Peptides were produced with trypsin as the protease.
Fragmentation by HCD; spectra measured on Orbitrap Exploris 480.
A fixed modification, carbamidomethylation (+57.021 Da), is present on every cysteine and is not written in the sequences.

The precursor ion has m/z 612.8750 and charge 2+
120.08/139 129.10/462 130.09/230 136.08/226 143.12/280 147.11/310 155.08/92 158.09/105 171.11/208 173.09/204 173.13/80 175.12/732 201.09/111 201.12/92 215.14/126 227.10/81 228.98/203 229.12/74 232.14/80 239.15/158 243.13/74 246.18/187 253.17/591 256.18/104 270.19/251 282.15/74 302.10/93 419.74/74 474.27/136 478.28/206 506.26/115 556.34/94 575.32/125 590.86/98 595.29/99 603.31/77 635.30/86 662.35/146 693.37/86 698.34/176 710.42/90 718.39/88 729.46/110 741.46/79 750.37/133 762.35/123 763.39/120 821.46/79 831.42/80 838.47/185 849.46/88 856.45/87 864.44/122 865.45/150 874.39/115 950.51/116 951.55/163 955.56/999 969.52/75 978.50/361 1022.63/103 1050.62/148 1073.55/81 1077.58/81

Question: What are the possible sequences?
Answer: LRPETIQLVR
How sure: 99%

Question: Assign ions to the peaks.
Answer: 158.09 (y1-NH3) | 175.12 (y1) | 253.17 (b2-NH3) | 256.18 (y2-H2O) | 270.19 (b2) | 419.74 (b7++) | 478.28 (y8++) | 556.34 (y9++) | 710.42 (b6) | 729.46 (y6) | 821.46 (b7-NH3) | 838.47 (b7) | 955.56 (y8) | 1022.63 (a9) | 1050.62 (b9)

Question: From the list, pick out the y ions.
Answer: y1, y6, y8 and y9.

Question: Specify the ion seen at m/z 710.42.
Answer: m/z: 710.42 | Ion: b6 | Description: the first 6 residues (LRPETI), charge 1+

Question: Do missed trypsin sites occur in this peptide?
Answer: None.